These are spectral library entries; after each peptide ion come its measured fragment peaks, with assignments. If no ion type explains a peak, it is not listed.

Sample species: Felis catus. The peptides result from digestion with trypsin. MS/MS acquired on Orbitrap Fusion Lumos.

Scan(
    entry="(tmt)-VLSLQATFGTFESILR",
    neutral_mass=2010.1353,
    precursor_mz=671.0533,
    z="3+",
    x=[101.071,120.081,173.092,175.119,221.128,230.170,242.149,249.123,288.203,301.245,329.239,401.287,442.323,452.744,488.319,511.346,529.355,614.445,617.362,624.426,642.439,764.430,770.497,841.535,865.478,904.490,922.499,924.578,942.581,1051.554,1069.566,1152.601,1170.616,1223.633,1241.644,1242.646],
    y=[14,70,8,22,10,33,7,7,7,8,12,8,16,8,30,28,80,8,15,18,61,37,62,21,18,21,100,12,16,14,44,11,16,9,11,11],
    assignment=["imm Q","imm F","int AT","y1","int TF-CO","tag ion","int LQ","int TF","y2","a1","b1","y3","b2","y8-H2O^2","y4","b3-H2O","b3","a4","y5","b4-H2O","b4","y6","b5","b6","y7","y8-H2O","y8","b7-H2O","b7","y9-H2O","y9","y10-H2O","y10","y11-H2O","y11","y11+i"]
)
Probability correct: 0.99

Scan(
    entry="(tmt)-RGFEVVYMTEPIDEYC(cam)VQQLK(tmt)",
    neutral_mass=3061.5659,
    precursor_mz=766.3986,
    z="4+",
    x=[101.071,120.080,133.043,136.075,183.149,211.143,230.170,245.076,257.124,326.170,376.275,409.739,455.213,459.273,489.359,540.805,600.391,606.325,617.417,647.844,656.849,712.364,719.404,721.370,727.463,728.449,745.475,769.895,818.470,826.437,844.543,883.951,917.545,948.471,1004.574,1030.005,1064.515,1080.597,1110.018,1211.640,1312.690,1413.732,1441.729],
    y=[7,6,12,31,12,6,18,9,4,25,74,5,12,11,58,23,11,14,35,19,15,21,6,100,5,22,35,20,7,16,18,51,16,49,9,12,16,13,9,7,5,6,21],
    assignment=["imm Q","imm F","imm C(cam)","imm Y","int PI-CO","int PI","tag ion","int DE","int QQ","int PID","y1","b5^2","int EPID","b6^2","y2","b7^2","y3-NH3","b8^2","y3","b9-H2O^2","b9^2","b10-H2O^2","b4","b10^2","y4-H2O","y4-NH3","y4","b11^2","b5","b12^2","y5","b13^2","b6","b14^2","y6","b15^2","y15-H2O^2","b7","b16^2","b8","b9","a10","b10"]
)
Probability correct: 0.99

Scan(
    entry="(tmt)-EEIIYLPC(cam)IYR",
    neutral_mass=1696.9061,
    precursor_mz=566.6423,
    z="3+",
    x=[133.042,136.075,175.118,183.148,211.143,230.095,230.169,246.127,249.159,258.090,274.121,277.154,321.155,338.182,354.677,359.212,371.173,434.238,451.265,460.259,488.254,573.342,594.267,601.338,611.295,686.426,691.321,708.348,714.421,821.431,849.489,877.484,984.493,990.568],
    y=[2,45,8,2,3,4,4,2,4,13,2,2,4,3,18,5,8,1,6,3,33,12,2,62,19,6,6,100,81,10,6,39,14,3],
    assignment=["imm C(cam)","imm Y","y1","int LP-CO","int LP","int PC(cam)-CO","tag ion","int C(cam)I-CO","int IY-CO","int PC(cam)","int C(cam)I","int IY","y2-NH3","y2","y5^2","b1","int LPC(cam)","y3-NH3","y3","a2","b2","a3","y4-NH3","b3","y4","a4","y5-NH3","y5","b4","y6","a5","b5","y7","b6"]
)
Probability correct: 0.99

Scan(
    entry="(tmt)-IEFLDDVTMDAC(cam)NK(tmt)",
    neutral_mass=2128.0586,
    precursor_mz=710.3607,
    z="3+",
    x=[104.053,120.081,133.043,201.123,205.100,230.170,231.061,233.095,247.075,315.259,317.165,318.111,325.678,343.255,344.144,348.123,376.276,472.297,473.294,490.319,591.371,619.365,633.322,650.350,704.456,721.386,732.448,818.407,819.388,836.412,847.476,962.503,967.452,1033.574,1050.496,1061.571,1068.500,1144.608,1162.620],
    y=[6,4,4,2,5,28,3,4,5,3,3,2,3,7,3,7,22,17,5,31,4,36,4,37,2,24,17,2,3,25,22,100,10,2,2,22,7,15,8],
    assignment=["imm M","imm F","imm C(cam)","int VT","int TM-CO","tag ion","int DD","int TM","int MD","a1","y3-NH3^2","int MDA","y3^2","b1","int LDD","int TMD","y1","b2","y2-NH3","y2","a3","b3","y3-NH3","y3","a4","y4","b4","y5-H2O","y5-NH3","y5","b5","b6","y6","a7","y7-H2O","b7","y7","b8-H2O","b8"]
)
Probability correct: 0.99